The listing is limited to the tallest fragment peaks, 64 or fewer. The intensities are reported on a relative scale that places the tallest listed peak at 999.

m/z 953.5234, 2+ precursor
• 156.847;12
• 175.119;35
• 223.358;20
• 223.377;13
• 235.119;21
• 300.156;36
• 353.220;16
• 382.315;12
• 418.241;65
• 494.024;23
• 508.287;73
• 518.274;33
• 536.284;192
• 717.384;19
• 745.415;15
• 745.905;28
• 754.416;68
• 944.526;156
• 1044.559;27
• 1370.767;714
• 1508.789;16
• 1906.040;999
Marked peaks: {"y1": 175.119, "internal HP": 235.119, "b3": 300.156, "y4": 418.241, "a5": 508.287, "b5-H2O": 518.274, "b5": 536.284, "y7": 717.384, "y14-H2O 2+": 745.415, "y14-NH3 2+": 745.905, "y14 2+": 754.416, "parent-H2O 2+": 944.526, "y13": 1370.767, "parent": 1906.040}
Candidates, best first:
  ELGVHPTKVVEGIESGVR, strong, 90%
Modifications: none
Precursor mass error: +0.1 ppm
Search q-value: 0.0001
Protein: Putative chaperonin Hsp60/Cpn60/TCP-1 (NVIE_014730, A0A060HGG3)
Residues: 119-136
Organism: Nitrososphaera viennensis
Precursor neutral mass: 1905.032 Da
Order not fixed by the main ion series: E1-G3, P6-E11, G12-E14, S15-V17

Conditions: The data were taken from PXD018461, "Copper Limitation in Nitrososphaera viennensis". Organism: Nitrososphaera viennensis EN76. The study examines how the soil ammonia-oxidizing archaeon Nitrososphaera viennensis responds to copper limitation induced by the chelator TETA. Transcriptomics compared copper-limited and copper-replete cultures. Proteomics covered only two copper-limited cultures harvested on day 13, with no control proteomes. Proteins were digested with trypsin. Recorded on Q Exactive Plus. Fragment m/z values are singly charged equivalents where a charge could be assigned, and as recorded otherwise.